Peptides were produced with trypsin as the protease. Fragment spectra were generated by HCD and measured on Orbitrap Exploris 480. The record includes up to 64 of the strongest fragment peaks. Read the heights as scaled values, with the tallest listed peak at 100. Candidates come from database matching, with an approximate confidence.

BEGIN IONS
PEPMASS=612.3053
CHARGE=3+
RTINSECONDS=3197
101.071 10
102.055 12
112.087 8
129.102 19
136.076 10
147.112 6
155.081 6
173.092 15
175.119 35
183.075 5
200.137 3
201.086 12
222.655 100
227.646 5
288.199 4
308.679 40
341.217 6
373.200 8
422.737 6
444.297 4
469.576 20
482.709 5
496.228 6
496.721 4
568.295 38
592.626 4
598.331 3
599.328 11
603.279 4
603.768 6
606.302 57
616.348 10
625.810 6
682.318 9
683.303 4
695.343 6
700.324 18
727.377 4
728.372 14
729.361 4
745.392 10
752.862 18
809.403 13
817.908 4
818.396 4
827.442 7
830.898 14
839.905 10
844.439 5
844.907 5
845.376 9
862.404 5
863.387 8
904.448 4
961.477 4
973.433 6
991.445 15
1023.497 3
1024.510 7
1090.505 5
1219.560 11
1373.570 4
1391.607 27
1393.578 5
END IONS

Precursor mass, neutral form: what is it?
1833.894 Da, from (m/z − 1.00728) × 3.

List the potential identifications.
EAIDRDYQVEGDLRR
Chance of being right: 99%
Competing matches: -

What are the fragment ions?
y1 (175.12), y3++ (222.66), y5 (616.35), y5++ (308.68), y6 (745.39), y6++ (373.20), y7++ (422.74), y9++ (568.30), y10++ (625.81), y13++ (817.91), b2 (201.09), b6 (700.32), b7 (863.39), b8 (991.45), b8++ (496.23), b9 (1090.51), b10 (1219.56), b12 (1391.61), b14++ (830.90), y5-NH3 (599.33), y6-H2O (727.38), y6-NH3 (728.37), y7-NH3 (827.44), y11-NH3++ (695.34), y13-NH3++ (809.40), b2-H2O (183.08), b6-H2O (682.32), b6-NH3 (683.30), b7-H2O (845.38), b8-H2O (973.43), a1 (102.06), a2 (173.09), prec-H2O+++ (606.30), Imm-Q (101.07), Imm-R-NH3 (112.09), Imm-Y (136.08)

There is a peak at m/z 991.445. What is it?
Identity of m/z 991.445: b8 - the first 8 residues (EAIDRDYQ), charge 1+.